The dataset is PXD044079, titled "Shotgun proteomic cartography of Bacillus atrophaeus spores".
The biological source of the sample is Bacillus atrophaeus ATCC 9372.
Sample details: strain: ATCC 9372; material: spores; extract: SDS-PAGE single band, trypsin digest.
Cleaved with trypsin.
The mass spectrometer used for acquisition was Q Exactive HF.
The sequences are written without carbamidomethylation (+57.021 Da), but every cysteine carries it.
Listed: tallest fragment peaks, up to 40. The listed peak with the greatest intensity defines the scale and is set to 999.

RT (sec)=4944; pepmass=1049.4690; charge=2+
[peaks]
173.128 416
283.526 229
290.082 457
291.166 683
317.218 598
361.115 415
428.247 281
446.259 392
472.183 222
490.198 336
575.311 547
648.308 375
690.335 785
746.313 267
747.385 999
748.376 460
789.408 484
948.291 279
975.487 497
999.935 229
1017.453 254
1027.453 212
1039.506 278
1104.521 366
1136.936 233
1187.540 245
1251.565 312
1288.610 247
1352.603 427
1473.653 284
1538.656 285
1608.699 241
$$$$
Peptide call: TVCEANATM(+15.99)EWVDGNIGSK
Match confidence: almost certain
Next best: n/a
Molecular formula: C86H136N24O33S2
Monoisotopic mass: 2096.9143 Da
Precursor mass error: +4.4 ppm
Matched intensity: 52%
From protein: FeS cluster formation protein (BATR1942_14250, A0ABM5M0W1)
Protein's organism: Bacillus atrophaeus
Observed mass: 2096.923 Da
Residues whose order the peaks leave open: T1-E4, A5-A7, G14-I16, G17-K19
Fragment assignments:
mz,ion
690.335,y7
291.166,y3
575.311,y6
975.487,y9
789.408,y8
290.082,internal-CE
1352.603,y12
173.128,a2
361.115,internal-CEA
1104.521,y10
490.198,b4
1251.565,y11
746.313,b7
1288.610,y12-CH4SO
472.183,b4-H2O